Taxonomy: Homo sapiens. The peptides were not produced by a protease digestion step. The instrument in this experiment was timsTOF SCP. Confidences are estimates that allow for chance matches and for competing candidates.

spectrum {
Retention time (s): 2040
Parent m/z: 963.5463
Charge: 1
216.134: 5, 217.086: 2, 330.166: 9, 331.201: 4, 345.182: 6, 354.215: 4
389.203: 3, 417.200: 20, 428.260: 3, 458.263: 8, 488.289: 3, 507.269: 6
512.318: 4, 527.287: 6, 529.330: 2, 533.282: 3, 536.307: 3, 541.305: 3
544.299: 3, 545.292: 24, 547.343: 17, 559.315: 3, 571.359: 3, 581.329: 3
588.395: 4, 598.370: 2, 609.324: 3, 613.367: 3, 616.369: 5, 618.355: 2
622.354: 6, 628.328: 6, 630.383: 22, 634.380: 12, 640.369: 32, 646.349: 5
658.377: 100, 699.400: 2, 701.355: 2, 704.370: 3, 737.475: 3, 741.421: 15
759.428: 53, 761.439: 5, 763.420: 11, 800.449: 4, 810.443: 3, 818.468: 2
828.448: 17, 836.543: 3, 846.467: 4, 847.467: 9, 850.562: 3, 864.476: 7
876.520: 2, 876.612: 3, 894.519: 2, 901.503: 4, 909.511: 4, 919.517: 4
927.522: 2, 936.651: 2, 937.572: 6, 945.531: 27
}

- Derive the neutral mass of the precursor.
  The value is 962.539 Da, the product of (m/z − 1.00728) and 1.

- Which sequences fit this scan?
  SLESKLTSV - firm, 99%

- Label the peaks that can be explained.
  internal SK	216.134
internal ES	217.086
b3	330.166
internal ESK	345.182
a4	389.203
b4	417.200
internal LESK	458.263
b5-H2O	527.287
y5-H2O	529.330
b5	545.292
y5	547.343
y6-H2O	616.369
a6	630.383
y6	634.380
b6-H2O	640.369
b6	658.377
b7-H2O	741.421
b7	759.428
y7	763.420
a8	818.468
b8-H2O	828.448
b8	846.467
y8	876.520
precursor-H2O	945.531

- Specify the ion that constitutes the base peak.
  The ion b6 gives the peak at m/z 658.377; it corresponds to the first 6 residues (SLESKL), charge 1+.

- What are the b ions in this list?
  b3, b4, b5, b6, b7 and b8.

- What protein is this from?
  Adhesion G-protein coupled receptor G1 (ADGRG1, Q9Y653), residues 211 to 219.